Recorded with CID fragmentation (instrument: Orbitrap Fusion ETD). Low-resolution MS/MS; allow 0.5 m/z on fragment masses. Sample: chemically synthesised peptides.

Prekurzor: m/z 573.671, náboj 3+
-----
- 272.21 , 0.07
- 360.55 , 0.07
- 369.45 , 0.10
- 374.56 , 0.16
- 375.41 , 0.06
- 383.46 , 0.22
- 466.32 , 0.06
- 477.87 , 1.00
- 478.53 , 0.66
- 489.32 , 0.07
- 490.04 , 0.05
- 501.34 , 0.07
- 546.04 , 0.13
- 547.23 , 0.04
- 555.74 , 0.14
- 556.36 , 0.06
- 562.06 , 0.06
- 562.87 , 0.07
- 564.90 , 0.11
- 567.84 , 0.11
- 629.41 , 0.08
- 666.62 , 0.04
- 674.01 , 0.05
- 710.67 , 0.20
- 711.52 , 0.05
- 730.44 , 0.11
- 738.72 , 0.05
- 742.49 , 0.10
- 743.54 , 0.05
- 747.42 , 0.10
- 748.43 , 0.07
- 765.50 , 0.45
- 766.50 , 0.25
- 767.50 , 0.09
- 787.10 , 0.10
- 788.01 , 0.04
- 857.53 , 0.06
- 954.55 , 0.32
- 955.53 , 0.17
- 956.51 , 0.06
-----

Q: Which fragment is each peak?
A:
* 272.21 = a(2)
* 383.46 = b(6)++
* 477.87 = y(8)++
* 489.32 = b(8)++
* 501.34 = y(4)
* 546.04 = b(9)++
* 567.84 = p-H2O+++
* 629.41 = y(5)
* 666.62 = b(11)++
* 710.67 = y(12)++
* 742.49 = y(6)
* 743.54 = y(6) 13C
* 747.42 = b(6)-H2O
* 765.50 = b(6)
* 766.50 = b(6) 13C
* 787.10 = b(13)++
* 857.53 = y(7)
* 954.55 = y(8)
* 955.53 = y(8) 13C

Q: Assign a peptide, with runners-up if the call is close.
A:
#1 WIKHSLPDIQLLQK | very high, 99%